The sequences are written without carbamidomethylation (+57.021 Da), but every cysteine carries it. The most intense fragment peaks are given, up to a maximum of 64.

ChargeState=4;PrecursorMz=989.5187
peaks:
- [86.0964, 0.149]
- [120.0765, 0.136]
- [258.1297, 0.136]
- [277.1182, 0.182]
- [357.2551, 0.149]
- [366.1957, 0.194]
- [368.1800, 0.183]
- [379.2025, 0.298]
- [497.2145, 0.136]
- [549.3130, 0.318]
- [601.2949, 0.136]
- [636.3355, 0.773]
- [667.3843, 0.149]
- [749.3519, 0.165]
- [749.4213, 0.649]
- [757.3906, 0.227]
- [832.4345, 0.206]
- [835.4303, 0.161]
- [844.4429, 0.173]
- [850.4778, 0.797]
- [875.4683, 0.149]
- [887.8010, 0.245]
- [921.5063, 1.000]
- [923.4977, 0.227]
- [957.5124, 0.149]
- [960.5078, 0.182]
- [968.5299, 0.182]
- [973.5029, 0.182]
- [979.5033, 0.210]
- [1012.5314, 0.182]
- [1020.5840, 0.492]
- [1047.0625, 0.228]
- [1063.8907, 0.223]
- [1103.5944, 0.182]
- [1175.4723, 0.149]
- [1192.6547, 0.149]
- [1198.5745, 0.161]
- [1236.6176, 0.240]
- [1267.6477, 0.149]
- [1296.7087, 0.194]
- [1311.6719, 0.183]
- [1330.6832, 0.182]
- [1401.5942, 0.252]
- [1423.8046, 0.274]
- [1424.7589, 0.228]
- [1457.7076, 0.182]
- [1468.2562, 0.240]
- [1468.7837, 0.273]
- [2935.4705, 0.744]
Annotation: 86.0964 is immonium L/I; 277.1182 is int. FE; 379.2025 is y3; 549.3130 is y5; 636.3355 is y6; 749.4213 is y7; 850.4778 is y8; 921.5063 is y9; 1020.5840 is y10; 1236.6176 is b34+++; 1296.7087 is y12; 1468.2562 is b26++; 2935.4705 is b26
Best match: LFSTGNHPIETLLPLYHLHAAGFEFEVATISGLMTK
Match confidence: high
PTMs: none; Theoretical neutral mass: 3954.0390 Da; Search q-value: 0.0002; Species: Escherichia coli

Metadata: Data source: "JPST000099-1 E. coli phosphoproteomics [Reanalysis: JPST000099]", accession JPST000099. Organism(s): Escherichia coli. Sample details: extract: phosphopeptide enrichment. The protein sample was treated with trypsin for digestion. The mass spectrometer was TripleTOF 5600.